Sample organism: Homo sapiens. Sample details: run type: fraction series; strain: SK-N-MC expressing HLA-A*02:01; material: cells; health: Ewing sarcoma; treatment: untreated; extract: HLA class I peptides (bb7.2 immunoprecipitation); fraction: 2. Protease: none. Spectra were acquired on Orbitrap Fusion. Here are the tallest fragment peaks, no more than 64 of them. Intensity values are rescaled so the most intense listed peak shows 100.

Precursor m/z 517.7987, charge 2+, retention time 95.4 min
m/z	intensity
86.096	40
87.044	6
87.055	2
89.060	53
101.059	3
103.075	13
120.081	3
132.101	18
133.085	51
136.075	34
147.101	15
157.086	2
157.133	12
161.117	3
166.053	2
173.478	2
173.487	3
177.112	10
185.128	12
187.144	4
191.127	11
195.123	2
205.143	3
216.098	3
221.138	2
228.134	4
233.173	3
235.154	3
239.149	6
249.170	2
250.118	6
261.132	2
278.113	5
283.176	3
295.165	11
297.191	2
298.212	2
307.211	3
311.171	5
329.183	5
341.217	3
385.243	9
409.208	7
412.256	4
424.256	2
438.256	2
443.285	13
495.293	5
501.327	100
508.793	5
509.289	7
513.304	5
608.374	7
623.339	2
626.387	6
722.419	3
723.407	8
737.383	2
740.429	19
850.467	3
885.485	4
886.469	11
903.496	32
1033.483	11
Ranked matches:
* ALLNTINYL, 0.99
Monoisotopic mass: 1033.5808 Da
Share of listed intensity explained: 46%
Backbone bonds with an ion: 7 of 8
Protein match: Intermembrane lipid transfer protein VPS13A (VPS13A, Q96RL7)
Position in protein: 1002-1010
Protein's organism: Homo sapiens
Neutral mass: 1033.583 Da
Annotated peaks: 86.096 = imm. L/I, 87.055 = imm. N, 132.101 = y1, 136.075 = imm. Y, 157.133 = a2, 185.128 = b2, 216.098 = internal NT, 228.134 = internal LN, 250.118 = internal NY-CO, 278.113 = internal NY, 295.165 = y2, 298.212 = b3, 311.171 = internal LNT-H2O, 329.183 = internal LNT, 341.217 = internal LLN, 409.208 = y3, 412.256 = b4, 495.293 = b5-H2O, 508.793 = parent-H2O++, 509.289 = parent-NH3++, 513.304 = b5, 608.374 = b6-H2O, 623.339 = y5, 626.387 = b6, 722.419 = b7-H2O, 723.407 = b7-NH3, 737.383 = y6, 740.429 = b7, 850.467 = y7, 885.485 = b8-H2O, 886.469 = b8-NH3, 903.496 = b8